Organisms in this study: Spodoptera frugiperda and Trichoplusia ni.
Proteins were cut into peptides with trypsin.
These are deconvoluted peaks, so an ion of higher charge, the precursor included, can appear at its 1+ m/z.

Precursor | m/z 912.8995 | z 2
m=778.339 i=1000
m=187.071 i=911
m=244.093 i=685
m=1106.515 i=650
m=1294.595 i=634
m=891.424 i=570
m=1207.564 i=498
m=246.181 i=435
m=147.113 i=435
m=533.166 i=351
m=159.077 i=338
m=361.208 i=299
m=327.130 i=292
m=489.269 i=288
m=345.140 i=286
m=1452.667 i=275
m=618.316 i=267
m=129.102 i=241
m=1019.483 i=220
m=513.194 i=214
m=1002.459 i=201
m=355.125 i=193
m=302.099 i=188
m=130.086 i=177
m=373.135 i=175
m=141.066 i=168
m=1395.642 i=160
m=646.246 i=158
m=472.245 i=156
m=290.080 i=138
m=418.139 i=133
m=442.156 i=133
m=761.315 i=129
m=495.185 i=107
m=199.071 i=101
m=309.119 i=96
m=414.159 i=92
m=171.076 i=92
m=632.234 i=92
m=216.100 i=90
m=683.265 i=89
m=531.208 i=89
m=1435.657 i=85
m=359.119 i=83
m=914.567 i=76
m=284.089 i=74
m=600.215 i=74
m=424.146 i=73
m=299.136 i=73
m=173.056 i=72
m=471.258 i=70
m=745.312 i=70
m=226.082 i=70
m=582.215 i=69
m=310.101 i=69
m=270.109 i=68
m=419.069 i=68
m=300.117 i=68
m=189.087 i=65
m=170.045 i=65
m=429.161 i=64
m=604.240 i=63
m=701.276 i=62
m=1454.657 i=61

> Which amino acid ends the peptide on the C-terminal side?
Lysine, K.

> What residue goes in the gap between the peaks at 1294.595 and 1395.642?
It works out to 101.047, which fits threonine (T) (residue mass 101.048).

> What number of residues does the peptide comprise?
Residue count: 17.

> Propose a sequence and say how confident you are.
ADGEGTSTSQIC[Carbamidomethyl]EQDVK
How sure: 99%

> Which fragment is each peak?
129.102 [y1-H2O], 130.086 [y1-NH3], 147.113 [y1], 159.077 [a2], 171.076 [internal TS-H2O], 173.056 [internal DG], 187.071 [b2], 189.087 [internal TS], 216.100 [a3], 226.082 [b3-H2O], 244.093 [b3], 246.181 [y2], 284.089 [internal DGE-H2O], 290.080 [internal C[Carbamidomethyl]E], 302.099 [internal DGE], 345.140 [a4], 355.125 [b4-H2O], 359.119 [internal DGEG], 361.208 [y3], 373.135 [b4], 418.139 [internal C[Carbamidomethyl]EQ], 471.258 [y4-H2O], 472.245 [y4-NH3], 489.269 [y4], 513.194 [b6-H2O], 531.208 [b6], 533.166 [internal C[Carbamidomethyl]EQD], 701.276 [b8-H2O], 761.315 [y6-NH3], 778.339 [y6], 891.424 [y7], 1002.459 [y8-NH3], 1019.483 [y8], 1106.515 [y9], 1207.564 [y10], 1294.595 [y11], 1395.642 [y12], 1452.667 [y13]

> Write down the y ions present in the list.
y1, y2, y3, y4, y6, y7, y8, y9, y10, y11, y12 and y13.